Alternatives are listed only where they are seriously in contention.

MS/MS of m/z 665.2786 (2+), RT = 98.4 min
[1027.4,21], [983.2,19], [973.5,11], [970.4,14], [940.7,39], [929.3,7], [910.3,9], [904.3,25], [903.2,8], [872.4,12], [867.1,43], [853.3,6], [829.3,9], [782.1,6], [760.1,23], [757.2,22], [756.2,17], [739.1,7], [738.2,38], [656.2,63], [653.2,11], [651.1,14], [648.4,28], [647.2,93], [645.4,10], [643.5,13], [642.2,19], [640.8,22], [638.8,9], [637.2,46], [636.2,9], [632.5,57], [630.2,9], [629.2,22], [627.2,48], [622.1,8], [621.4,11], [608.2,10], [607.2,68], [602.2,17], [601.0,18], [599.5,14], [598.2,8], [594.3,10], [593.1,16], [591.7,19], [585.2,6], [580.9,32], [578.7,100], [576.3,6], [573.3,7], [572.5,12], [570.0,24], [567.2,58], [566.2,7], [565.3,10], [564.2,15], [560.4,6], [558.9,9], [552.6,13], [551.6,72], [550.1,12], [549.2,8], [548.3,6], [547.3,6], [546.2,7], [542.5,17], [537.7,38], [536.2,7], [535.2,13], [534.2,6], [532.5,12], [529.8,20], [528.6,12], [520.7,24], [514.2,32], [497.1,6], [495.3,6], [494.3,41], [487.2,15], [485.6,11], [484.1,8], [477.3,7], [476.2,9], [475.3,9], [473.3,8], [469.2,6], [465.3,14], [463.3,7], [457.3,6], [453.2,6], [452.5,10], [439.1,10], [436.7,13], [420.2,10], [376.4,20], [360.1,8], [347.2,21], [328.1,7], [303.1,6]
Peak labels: 347.2 y3 +GDR, 494.3 y4 +F, 593.1 y5 +V, 760.1 y6 +S[Phospho], 970.4 y8 +PL, 1027.4 y9 +G, 514.2 y9^2, 578.7 y10^2 +E, 303.1 b2 +[Acetyl]-ME, 360.1 b3 +G, 457.3 b4 +P, 570.0 b5 +L, 983.2 b8 +S[Phospho]VF, 576.3 y5-NH3, 872.4 y8-H3PO4, 929.3 y9-H3PO4, 439.1 b4-H2O, 738.2 b7-H3PO4, 656.2 p-H2O^2, 495.3 y4 iso1, 739.1 b7-H3PO4 iso1
Ranked matches: {"[Acetyl]-MEGPLS[Phospho]VFGDR": "near certain, 99%"}
PTMs: acetylation on the N-terminus and phosphorylation on S6 | Molecular formula: C54H85N14O21PS | Calculated mass: 1328.5472 Da | Mass error: -3.4 ppm | Intensity explained: 26% | Cleavages seen: 8 of 10 | Protein: T-complex protein 1 subunit alpha (TCP1, P17987)

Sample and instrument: The biological material was derived from Homo sapiens. Nuclear/cytosolic fractionation; LysC/trypsin digestion, TMT labelling and pooling, Fe-NTA phosphopeptide enrichment, high-pH reversed-phase fractionation (6 fractions); nanoLC on Accucore150 C18, Orbitrap Fusion Lumos, SPS-MS3 TMT. The sample: strain: HEK293T; material: cells; extract: phosphopeptide enrichment (Fe-NTA); fraction: 3. Protein digestion was performed with trypsin. Spectra from Orbitrap Fusion Lumos, fragmentation method CID. Fragment m/z values are accurate only to about 0.5.